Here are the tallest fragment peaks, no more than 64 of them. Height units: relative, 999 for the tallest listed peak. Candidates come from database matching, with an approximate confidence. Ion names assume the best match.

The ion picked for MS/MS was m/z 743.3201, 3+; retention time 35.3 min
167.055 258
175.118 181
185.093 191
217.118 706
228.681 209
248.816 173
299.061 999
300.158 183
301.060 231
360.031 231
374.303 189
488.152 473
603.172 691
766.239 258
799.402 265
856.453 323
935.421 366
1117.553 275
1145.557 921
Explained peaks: [(217.118, "y2 +TP"), (935.421, "b8"), (1145.557, "b10 +PL"), (300.158, "y3-H2O"), (603.172, "int. PDC(cam)DD"), (766.239, "int. PDC(cam)DDY")]
Likeliest peptide: SQTYRPDSPLPDC(cam)DDYTTP
Estimated probability: 60%

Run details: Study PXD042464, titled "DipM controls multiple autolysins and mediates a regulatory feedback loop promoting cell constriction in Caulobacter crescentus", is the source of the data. Taxon: Caulobacter vibrioides. Recorded for this sample: strain: NA1000 derivative; material: cells; extract: anti-FLAG co-immunoprecipitation after formaldehyde crosslinking. Digestion protease: trypsin. Fragmentation: HCD; instrument: Q Exactive Plus.